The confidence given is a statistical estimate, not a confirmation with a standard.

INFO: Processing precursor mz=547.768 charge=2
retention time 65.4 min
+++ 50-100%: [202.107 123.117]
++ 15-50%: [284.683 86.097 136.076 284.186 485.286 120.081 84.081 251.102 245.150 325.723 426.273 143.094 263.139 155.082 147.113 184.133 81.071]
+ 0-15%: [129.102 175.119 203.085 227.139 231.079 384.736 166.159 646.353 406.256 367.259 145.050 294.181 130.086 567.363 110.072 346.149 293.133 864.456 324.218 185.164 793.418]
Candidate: [Delta:H(2)C(2)]-GM[Oxidation]AFTLQER (possible, 60%)
Precursor neutral mass: 1093.521 Da
Annotation:
- 86.097: immonium L/I
- 120.081: immonium F
- 175.119: y1
- 203.085: a2
- 231.079: b2
- 646.353: y5
- 793.418: y6
- 864.456: y7

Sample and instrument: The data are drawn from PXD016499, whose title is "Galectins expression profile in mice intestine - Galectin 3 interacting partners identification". organism=Mus musculus. The sample: strain: C57BL/6; material: jejunum enterocytes. Proteins were cut into peptides with trypsin. Precursors were fragmented using HCD.